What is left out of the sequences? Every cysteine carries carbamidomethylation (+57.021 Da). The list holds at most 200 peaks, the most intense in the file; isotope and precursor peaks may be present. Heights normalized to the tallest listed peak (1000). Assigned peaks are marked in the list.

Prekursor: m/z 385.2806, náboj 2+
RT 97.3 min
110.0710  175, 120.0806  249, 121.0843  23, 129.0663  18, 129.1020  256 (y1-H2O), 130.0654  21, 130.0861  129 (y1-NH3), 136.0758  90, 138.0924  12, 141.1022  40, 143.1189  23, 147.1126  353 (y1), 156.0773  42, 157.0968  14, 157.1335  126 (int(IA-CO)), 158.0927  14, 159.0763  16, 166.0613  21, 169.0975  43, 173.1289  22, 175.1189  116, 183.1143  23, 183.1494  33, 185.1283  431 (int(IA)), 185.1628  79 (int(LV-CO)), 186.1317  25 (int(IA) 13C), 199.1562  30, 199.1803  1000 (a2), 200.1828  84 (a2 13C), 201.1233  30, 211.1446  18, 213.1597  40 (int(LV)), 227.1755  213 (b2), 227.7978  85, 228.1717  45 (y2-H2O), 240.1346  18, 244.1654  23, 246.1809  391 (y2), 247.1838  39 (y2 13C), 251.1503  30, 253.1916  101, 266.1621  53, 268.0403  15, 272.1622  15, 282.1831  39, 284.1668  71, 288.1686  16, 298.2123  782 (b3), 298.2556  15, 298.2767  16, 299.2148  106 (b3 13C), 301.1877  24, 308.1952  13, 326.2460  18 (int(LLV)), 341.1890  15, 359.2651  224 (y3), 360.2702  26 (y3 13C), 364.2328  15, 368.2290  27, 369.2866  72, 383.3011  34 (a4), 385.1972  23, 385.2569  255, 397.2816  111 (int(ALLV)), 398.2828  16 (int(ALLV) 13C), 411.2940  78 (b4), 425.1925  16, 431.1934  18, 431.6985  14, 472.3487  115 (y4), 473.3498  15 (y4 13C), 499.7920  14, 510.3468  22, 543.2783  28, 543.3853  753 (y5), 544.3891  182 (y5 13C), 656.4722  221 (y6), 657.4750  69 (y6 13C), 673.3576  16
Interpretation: LIALLVK
Posterior probability: 0.99
Next best: none close
Modified residues: none
Calculated mass: 768.5473 Da
Precursor error: -0.9 ppm
Intensity explained: 74%
Bonds covered: 6 of 6
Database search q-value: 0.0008
Neutral mass: 768.547 Da
Order not fixed by the main ion series: none

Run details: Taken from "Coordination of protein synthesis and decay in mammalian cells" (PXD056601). The sample is from Mus musculus. Proteolytic enzyme: trypsin. Acquisition details: instrument Orbitrap Exploris 480, fragmentation HCD.